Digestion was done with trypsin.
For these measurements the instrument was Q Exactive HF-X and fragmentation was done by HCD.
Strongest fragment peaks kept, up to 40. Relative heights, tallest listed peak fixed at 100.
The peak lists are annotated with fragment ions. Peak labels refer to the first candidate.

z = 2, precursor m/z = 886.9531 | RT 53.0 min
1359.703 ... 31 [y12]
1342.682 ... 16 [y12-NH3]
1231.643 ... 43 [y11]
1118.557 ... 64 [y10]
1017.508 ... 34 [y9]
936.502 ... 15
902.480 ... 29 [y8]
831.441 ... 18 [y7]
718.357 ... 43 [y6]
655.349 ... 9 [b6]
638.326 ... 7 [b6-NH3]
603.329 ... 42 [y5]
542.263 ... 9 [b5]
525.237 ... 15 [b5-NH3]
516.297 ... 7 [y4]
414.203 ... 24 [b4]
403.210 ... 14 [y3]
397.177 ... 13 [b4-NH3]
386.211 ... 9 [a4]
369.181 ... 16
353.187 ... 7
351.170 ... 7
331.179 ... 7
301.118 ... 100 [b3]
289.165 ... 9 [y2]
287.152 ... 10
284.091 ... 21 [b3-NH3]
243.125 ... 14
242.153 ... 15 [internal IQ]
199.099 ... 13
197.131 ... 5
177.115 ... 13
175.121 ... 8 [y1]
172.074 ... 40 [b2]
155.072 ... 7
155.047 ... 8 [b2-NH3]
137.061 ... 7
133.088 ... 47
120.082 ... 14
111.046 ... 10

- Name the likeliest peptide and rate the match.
  1. GNEIQLTDAIDSLNNR, probability 99%

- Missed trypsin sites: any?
  No missed cleavages.